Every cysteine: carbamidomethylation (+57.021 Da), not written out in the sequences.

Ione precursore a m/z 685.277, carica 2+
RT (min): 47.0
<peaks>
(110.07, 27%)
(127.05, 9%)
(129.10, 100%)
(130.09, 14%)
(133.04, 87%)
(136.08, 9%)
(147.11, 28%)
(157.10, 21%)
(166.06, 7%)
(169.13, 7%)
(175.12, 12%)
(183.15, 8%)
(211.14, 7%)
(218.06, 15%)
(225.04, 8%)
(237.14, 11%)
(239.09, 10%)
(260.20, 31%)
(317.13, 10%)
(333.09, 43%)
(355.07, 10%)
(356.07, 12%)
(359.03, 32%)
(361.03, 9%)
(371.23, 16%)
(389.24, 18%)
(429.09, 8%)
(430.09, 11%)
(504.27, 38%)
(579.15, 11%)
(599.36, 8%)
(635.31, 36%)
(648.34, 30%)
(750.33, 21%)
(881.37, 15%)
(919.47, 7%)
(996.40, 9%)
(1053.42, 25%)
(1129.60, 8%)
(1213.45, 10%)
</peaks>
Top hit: GVCGDMDMDEIK
Confidence in the match: secure
Other possibilities: none
Calculated monoisotopic mass: 1368.5360 Da | Explained intensity: 67% | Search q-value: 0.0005 | Neutral mass: 1368.539 Da
Ion assignments:
129.10: a2
130.09: y1-NH3
133.04: immonium C(cam)
147.11: y1
157.10: b2
218.06: internal CG
260.20: y2
317.13: b3
333.09: internal CGD
371.23: y3-H2O
389.24: y3
504.27: y4
635.31: y5
750.33: y6
881.37: y7
996.40: y8
1053.42: y9
1213.45: y10

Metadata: Cleaved with trypsin. Acquisition details: instrument Q Exactive HF, fragmentation HCD.